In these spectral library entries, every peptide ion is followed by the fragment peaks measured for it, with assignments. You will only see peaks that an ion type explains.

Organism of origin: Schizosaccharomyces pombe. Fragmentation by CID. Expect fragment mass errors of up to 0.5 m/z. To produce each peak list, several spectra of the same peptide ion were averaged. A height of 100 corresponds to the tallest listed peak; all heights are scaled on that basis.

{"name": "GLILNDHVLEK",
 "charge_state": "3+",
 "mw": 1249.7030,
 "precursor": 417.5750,
 "peaks": [[171.10, 5, "b2"], [284.10, 3, "b3"], [427.70, 3, "y7(2+)"], [484.30, 27, "y8(2+)"], [541.00, 100, "y9(2+)"]]}
Confidence: near certain

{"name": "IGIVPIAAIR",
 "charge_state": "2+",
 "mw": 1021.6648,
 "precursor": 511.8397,
 "peaks": [[270.20, 5, "y2-H2O"], [284.20, 7, "b3"], [320.80, 4, "y6(2+)"], [355.40, 13, "a4"], [370.40, 3, "y7(2+)"], [383.20, 21, "b4"], [430.10, 3, "y4"], [593.50, 3, "b6"], [640.30, 100, "y6"], [641.40, 10, "y6 M+1"], [739.60, 11, "y7"], [740.40, 1, "y7 M+1"], [852.50, 3, "y8"], [909.60, 3, "y9"]]}
Confidence: near certain

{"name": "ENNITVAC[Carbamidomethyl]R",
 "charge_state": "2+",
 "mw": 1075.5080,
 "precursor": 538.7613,
 "peaks": [[175.20, 2, "y1"], [244.20, 3, "b2"], [335.20, 11, "y2"], [340.10, 9, "b3-H2O"], [358.10, 3, "b3"], [406.20, 57, "y3"], [407.20, 5, "y3 M+1"], [443.20, 3, "a4"], [453.20, 19, "b4-H2O"], [471.20, 10, "b4"], [472.20, 1, "b4 M+1"], [505.20, 26, "y4"], [506.30, 3, "y4 M+1"], [554.20, 9, "b5-H2O"], [606.30, 100, "y5"], [607.30, 14, "y5 M+1"], [671.30, 3, "b6"], [719.40, 7, "y6"], [720.40, 1, "y6 M+1"], [724.30, 5, "b7-H2O"], [833.40, 6, "y7"], [834.40, 1, "y7 M+1"]]}
Confidence: near certain

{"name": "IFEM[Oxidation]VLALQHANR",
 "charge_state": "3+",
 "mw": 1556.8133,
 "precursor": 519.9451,
 "peaks": [[233.20, 10, "a2"], [261.20, 7, "b2"], [360.10, 2, "y3"], [369.90, 8, "y6(2+)"], [390.20, 6, "b3"], [405.40, 11, "y7(2+)"], [461.80, 7, "y8(2+)"], [497.20, 5, "y4"], [584.90, 19, "y10(2+)"], [649.50, 100, "y11(2+)"], [723.10, 34, "y12(2+)"], [809.60, 2, "y7"]]}
Confidence: near certain